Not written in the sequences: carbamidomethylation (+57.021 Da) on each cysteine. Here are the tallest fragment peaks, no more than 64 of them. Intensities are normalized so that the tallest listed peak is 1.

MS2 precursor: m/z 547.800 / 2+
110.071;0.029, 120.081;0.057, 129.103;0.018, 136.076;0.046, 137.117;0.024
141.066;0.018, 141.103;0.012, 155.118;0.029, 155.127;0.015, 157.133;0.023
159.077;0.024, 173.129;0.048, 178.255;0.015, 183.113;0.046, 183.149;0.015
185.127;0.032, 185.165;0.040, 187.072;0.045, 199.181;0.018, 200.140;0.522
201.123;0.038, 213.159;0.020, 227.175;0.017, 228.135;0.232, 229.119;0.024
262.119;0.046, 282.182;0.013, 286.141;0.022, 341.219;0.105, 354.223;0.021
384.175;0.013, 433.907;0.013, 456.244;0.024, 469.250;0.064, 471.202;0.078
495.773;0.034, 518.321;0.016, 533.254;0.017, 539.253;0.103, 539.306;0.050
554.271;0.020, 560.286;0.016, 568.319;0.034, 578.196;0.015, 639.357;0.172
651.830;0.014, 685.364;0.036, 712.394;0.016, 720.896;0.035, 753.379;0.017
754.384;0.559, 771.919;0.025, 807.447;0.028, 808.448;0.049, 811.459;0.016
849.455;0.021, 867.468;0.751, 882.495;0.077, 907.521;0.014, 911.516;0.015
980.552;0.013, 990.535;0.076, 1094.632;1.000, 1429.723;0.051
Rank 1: NLLDAVDQAK[+8.0142] (0.99)
PTMs: a heavy SILAC label on K10
Elemental formula: C40[13C]6H79N11[15N]2O17
Explained intensity: 54%
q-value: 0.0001
Protein's organism: Homo sapiens
Measured neutral mass: 1093.585 Da
Stretches of unproven order: Q8-A9
Peaks accounted for:
137.117,y1-H2O
155.127,y1
159.077,int(DA-CO)
187.072,int(DA)
199.181,int(LL-CO)
200.140,a2
201.123,int(LD-CO)
227.175,int(LL)
228.135,b2
229.119,int(LD)
286.141,int(DAV)
341.219,b3
354.223,y3
456.244,b4
469.250,y4
568.319,y5
639.357,y6
754.384,y7
849.455,y8-H2O
867.468,y8
980.552,y9

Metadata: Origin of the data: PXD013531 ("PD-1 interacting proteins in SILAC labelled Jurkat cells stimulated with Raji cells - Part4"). In terms of species, the sample is from Homo sapiens. Recorded for this sample: strain: Jurkat T cells with heavy-labelled Raji B cells; material: PD-1-OST affinity-purified complexes from cell lysate; extract: Strep-Tactin affinity purification. Digest: trypsin. MS/MS acquired on Orbitrap Fusion Lumos. Peaks come from MaxQuant's processed lists, in which most multiply charged fragments are given as 1+.